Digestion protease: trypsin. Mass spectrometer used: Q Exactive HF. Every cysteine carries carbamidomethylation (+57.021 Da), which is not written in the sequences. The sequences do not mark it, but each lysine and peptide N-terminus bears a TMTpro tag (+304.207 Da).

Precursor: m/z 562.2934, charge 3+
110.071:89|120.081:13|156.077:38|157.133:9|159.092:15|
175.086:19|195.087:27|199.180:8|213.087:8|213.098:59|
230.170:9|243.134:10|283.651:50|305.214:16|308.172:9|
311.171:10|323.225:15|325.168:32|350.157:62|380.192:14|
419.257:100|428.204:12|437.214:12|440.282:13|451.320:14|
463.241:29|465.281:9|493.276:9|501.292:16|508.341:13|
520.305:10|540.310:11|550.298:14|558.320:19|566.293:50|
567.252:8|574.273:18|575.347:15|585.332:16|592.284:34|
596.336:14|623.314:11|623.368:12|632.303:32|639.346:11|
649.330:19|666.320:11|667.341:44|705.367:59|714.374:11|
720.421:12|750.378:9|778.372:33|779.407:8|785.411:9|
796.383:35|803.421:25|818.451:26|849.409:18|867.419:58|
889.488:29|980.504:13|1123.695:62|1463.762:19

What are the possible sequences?
NM(+15.99)TEALLELHGH, high

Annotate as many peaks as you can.
110.071 = imm(H) | 156.077 = y_1 | 195.087 = y_2-H2O | 213.098 = y_2 | 243.134 = int(LE) | 305.214 = cleaved tag | 308.172 = int(LHG) | 350.157 = y_3 | 380.192 = int(ELH) | 419.257 = b_1 | 437.214 = int(ELHG) | 463.241 = y_4 | 493.276 = int(LELH) | 566.293 = b_2 | 574.273 = y_5-H2O | 592.284 = y_5 | 639.346 = a_3 | 649.330 = b_3-H2O | 667.341 = b_3 | 705.367 = y_6 | 778.372 = b_4-H2O | 796.383 = b_4 | 803.421 = b_5-CH4SO | 818.451 = y_7 | 849.409 = b_5-H2O | 867.419 = b_5 | 889.488 = y_8 | 980.504 = b_6

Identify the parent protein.
Coronin (Coro2b, F1LMV9), residues 125 to 136.